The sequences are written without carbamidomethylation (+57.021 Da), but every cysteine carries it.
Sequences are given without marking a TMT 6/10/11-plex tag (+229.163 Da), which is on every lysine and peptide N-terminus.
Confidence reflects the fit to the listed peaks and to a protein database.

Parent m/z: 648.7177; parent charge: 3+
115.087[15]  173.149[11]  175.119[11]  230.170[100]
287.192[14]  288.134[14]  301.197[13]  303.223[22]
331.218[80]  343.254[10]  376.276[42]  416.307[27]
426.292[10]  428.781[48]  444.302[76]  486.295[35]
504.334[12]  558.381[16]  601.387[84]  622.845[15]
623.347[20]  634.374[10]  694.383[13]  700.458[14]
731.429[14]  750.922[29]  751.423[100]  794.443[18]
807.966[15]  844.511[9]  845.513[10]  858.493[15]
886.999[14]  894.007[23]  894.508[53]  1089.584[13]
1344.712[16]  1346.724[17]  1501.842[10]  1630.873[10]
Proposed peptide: TIPW(kyn)LEDRVPQK
Probability correct: 90%
Mods: oxidation to kynurenine on W4
Chemical formula: C83[13C]8H148N20[15N]2O24
Calculated mass: 1943.1246 Da
Order not shown by the fragments: P3-W4
Matched peaks:
115.087[15][?]  173.149[11][?]  175.119[11][?]  230.170[100][tag ion]
287.192[14][?]  288.134[14][int PW(kyn)]  301.197[13][y3^2+]  303.223[22][a1]
331.218[80][b1]  343.254[10][?]  376.276[42][y1]  416.307[27][a2]
426.292[10][b2-H2O]  428.781[48][y5^2+]  444.302[76][b2]  486.295[35][y6^2+]
504.334[12][y2]  558.381[16][?]  601.387[84][y3]  622.845[15][b8^2+]
623.347[20][b8^2+ isotope]  634.374[10][?]  694.383[13][?]  700.458[14][y4]
731.429[14][b4]  750.922[29][y10^2+]  751.423[100][?]  794.443[18][?]
807.966[15][?]  844.511[9][b5]  845.513[10][b5 isotope]  858.493[15][?]
886.999[14][?]  894.007[23][?]  894.508[53][?]  1089.584[13][?]
1344.712[16][?]  1346.724[17][?]  1501.842[10][?]  1630.873[10][?]

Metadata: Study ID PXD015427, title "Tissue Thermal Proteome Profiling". The sample was obtained from Rattus norvegicus. Protein digestion was performed with trypsin. Peptides were fragmented with HCD and the spectra were recorded on Q Exactive.